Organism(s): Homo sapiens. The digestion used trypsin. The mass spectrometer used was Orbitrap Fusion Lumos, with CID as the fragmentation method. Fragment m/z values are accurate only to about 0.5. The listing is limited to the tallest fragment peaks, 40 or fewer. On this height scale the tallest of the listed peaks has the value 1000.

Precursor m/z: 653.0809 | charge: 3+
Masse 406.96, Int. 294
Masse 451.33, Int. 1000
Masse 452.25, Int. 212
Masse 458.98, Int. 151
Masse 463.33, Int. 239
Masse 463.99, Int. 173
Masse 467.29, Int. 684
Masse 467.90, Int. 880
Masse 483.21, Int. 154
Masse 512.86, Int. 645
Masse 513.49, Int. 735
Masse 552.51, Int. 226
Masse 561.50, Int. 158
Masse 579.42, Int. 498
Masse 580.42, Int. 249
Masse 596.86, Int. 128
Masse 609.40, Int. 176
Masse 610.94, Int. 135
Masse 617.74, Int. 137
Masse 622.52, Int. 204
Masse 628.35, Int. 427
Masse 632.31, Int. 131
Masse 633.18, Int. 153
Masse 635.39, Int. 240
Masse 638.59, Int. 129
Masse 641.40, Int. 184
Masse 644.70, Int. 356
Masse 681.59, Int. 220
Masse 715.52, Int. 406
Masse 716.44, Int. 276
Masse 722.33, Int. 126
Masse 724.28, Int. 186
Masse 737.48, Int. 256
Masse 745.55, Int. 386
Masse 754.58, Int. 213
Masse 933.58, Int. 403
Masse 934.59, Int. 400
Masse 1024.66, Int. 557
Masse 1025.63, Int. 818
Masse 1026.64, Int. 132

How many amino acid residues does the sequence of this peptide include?
It has 13 residues.

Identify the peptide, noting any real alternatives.
[TMTpro]-LPSIPLVPVSAQK[TMTpro]
How sure: very high, 99%

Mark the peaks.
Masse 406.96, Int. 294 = b5(2+)
Masse 451.33, Int. 1000 = y1
Masse 452.25, Int. 212 = y1 isotope
Masse 458.98, Int. 151 = n/a
Masse 463.33, Int. 239 = b6(2+)
Masse 463.99, Int. 173 = n/a
Masse 467.29, Int. 684 = y6(2+)
Masse 467.90, Int. 880 = n/a
Masse 483.21, Int. 154 = n/a
Masse 512.86, Int. 645 = b7(2+)
Masse 513.49, Int. 735 = n/a
Masse 552.51, Int. 226 = b8-18(2+)
Masse 561.50, Int. 158 = b8(2+)
Masse 579.42, Int. 498 = y2
Masse 580.42, Int. 249 = y2 isotope
Masse 596.86, Int. 128 = n/a
Masse 609.40, Int. 176 = n/a
Masse 610.94, Int. 135 = b9(2+)
Masse 617.74, Int. 137 = n/a
Masse 622.52, Int. 204 = n/a
Masse 628.35, Int. 427 = n/a
Masse 632.31, Int. 131 = n/a
Masse 633.18, Int. 153 = n/a
Masse 635.39, Int. 240 = n/a
Masse 638.59, Int. 129 = n/a
Masse 641.40, Int. 184 = n/a
Masse 644.70, Int. 356 = n/a
Masse 681.59, Int. 220 = n/a
Masse 715.52, Int. 406 = b4
Masse 716.44, Int. 276 = n/a
Masse 722.33, Int. 126 = y11(2+)
Masse 724.28, Int. 186 = n/a
Masse 737.48, Int. 256 = y4
Masse 745.55, Int. 386 = n/a
Masse 754.58, Int. 213 = n/a
Masse 933.58, Int. 403 = y6
Masse 934.59, Int. 400 = n/a
Masse 1024.66, Int. 557 = b7
Masse 1025.63, Int. 818 = n/a
Masse 1026.64, Int. 132 = n/a

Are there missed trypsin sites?
None present.

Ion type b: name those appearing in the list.
b4, b5, b6, b7, b8 and b9.

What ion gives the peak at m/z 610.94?
m/z 610.94: b9(2+), the first 9 residues (LPSIPLVPV), charge 2+.

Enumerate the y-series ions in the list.
y1, y2, y4, y6 and y11.